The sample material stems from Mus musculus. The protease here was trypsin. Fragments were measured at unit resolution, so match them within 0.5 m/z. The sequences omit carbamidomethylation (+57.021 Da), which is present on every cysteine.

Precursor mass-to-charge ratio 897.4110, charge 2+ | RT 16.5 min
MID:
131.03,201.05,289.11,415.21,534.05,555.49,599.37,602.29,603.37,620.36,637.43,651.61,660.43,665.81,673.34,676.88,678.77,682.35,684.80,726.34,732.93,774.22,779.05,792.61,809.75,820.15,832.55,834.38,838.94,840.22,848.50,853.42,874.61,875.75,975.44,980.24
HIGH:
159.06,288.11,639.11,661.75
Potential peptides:
* SAEVDSDDTGGSAAQKQK	fairly high
Chemical formula: C70H116N22O33
Monoisotopic mass: 1792.8075 Da
Explained intensity: 30%
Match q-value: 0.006
Organism: Mus musculus
Peak identities:
m/z 288.11: b3
m/z 159.06: b2
m/z 874.61: y9
m/z 603.37: y12++
m/z 131.03: a2
m/z 875.75: y9 isotope
m/z 602.29: y5
m/z 673.34: y6
m/z 975.44: y10